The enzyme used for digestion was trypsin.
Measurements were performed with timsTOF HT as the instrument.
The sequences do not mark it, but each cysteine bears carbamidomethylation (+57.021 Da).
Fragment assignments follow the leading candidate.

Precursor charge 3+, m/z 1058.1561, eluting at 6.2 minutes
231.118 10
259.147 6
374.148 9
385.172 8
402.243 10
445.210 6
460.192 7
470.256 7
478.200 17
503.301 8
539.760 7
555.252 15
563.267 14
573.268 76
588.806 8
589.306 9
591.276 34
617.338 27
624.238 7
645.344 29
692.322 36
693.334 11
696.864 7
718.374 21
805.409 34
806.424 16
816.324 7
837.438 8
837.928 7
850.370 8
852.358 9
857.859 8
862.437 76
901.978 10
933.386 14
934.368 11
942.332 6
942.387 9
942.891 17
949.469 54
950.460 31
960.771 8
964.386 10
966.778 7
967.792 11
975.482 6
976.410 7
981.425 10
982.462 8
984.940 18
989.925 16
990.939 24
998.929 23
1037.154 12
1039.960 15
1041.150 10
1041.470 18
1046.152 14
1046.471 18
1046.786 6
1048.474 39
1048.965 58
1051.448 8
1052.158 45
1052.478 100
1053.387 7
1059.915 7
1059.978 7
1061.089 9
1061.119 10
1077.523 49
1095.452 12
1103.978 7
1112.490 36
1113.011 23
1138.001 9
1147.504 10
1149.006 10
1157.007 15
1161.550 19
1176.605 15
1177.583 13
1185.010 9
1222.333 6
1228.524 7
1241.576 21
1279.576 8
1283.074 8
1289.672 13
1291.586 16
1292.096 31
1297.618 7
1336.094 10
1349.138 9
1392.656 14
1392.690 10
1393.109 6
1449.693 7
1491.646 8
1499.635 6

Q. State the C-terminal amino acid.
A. R, arginine.

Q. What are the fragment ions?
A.
  385.17 internal PDAT
  402.24 y3
  460.19 b4-H2O
  478.20 b4
  503.30 y4
  573.27 b5-H2O
  588.81 y11²⁺
  589.31 y11²⁺ M+1
  591.28 b5
  617.34 y5
  645.34 y12²⁺
  692.32 b6
  718.37 y6
  805.41 y7
  837.44 y16²⁺
  852.36 b7
  862.44 y8
  933.39 b16-H2O²⁺
  942.39 b16²⁺
  942.89 b16²⁺ M+1
  949.47 y9
  964.39 b8-NH3
  989.93 b17-H2O²⁺
  998.93 b17²⁺
  1039.96 b18-NH3²⁺
  1048.47 b18²⁺
  1052.16 parent-H2O³⁺
  1052.48 parent-NH3³⁺
  1077.52 y10
  1095.45 b9
  1103.98 b19-NH3²⁺
  1112.49 b19²⁺
  1147.50 b20-NH3²⁺
  1176.61 y11
  1283.07 y23-NH3²⁺
  1289.67 y12
  1291.59 y23²⁺
  1292.10 y23²⁺ M+1
  1499.64 b12

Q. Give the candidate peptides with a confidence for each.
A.
1. EFNSITCENEM[Oxidation]KPDATLVQSGSTNTNIR: 98%